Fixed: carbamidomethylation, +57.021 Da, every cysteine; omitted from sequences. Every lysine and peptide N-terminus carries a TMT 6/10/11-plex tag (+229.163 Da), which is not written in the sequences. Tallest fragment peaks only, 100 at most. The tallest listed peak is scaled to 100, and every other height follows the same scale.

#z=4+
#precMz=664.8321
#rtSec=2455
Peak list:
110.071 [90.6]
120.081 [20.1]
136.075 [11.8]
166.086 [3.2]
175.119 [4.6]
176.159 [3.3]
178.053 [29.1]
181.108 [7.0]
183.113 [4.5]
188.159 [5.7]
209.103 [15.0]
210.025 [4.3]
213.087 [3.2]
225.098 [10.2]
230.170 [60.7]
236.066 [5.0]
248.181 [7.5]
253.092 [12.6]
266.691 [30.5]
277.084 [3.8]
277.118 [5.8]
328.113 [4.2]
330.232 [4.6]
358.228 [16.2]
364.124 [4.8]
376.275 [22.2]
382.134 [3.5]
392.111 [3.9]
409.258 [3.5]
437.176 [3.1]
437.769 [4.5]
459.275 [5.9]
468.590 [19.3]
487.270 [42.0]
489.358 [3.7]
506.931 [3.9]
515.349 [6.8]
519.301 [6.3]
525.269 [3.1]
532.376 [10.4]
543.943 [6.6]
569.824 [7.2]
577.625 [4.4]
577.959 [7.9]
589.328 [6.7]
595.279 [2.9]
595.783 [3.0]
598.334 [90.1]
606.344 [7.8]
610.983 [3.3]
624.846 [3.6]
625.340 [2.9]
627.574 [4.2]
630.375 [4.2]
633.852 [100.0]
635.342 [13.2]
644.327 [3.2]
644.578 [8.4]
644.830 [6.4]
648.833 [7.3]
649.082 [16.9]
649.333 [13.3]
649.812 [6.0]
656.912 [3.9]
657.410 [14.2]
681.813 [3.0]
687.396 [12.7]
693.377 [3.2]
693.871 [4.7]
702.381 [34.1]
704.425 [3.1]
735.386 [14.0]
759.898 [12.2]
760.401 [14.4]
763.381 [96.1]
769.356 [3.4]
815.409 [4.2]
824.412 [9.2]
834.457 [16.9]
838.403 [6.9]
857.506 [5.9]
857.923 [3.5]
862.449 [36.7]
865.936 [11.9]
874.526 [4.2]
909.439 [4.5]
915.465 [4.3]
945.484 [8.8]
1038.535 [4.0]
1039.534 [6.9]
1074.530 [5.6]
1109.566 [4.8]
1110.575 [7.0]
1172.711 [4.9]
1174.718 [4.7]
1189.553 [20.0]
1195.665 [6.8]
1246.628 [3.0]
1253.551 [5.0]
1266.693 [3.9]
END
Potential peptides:
- QEFEVM[+15.9949]EDHAGTYGLGDRK, 0.99
Modifications: oxidation on M6
Chemical formula: C109[13C]8H180N28[15N]2O38S
Intensity explained: 80%
Backbone bonds with an ion: 16 of 18
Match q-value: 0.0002
Measured neutral mass: 2655.299 Da
Fragment ions: 110.071 is immonium H, 120.081 is immonium F, 136.075 is immonium Y, 181.108 is internal HA-CO, 209.103 is internal HA, 225.098 is internal DH-CO, 230.170 is cleaved tag, 253.092 is internal DH, 266.691 is y2^2, 277.084 is internal M[+15.9949]E, 277.118 is internal EF, 330.232 is a1, 358.228 is b1, 364.124 is internal EDH-H2O, 376.275 is y1, 382.134 is internal EDH, 392.111 is internal M[+15.9949]ED, 409.258 is y5^2, 437.769 is y6^2, 459.275 is a2, 468.590 is y11^3, 487.270 is b2, 506.931 is y12^3, 515.349 is y2-NH3, 519.301 is y7^2, 532.376 is y2, 569.824 is y8^2, 589.328 is y9-H2O^2, 598.334 is y9^2, 606.344 is a3, 624.846 is y10-H2O^2, 625.340 is y10-NH3^2, 630.375 is y3-NH3, 633.852 is y10^2, 648.833 is prec-CH4SO^4, 649.082 is prec-CH4SO^4+i, 649.333 is prec-CH4SO^4+2i, 687.396 is y4-NH3, 693.377 is y11-H2O^2, 693.871 is y11-NH3^2, 702.381 is y11^2, 704.425 is y4, 735.386 is a4, 759.898 is y12^2, 760.401 is y12^2+i, 763.381 is b4, 815.409 is y13-H2O^2, 824.412 is y13^2, 834.457 is a5, 857.506 is y6-NH3, 862.449 is b5, 874.526 is y6, 945.484 is b6-CH4SO, 1074.530 is b7-CH4SO, 1189.553 is b8-CH4SO, 1195.665 is y9, 1253.551 is b8, 1266.693 is y10

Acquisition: Protease used: trypsin.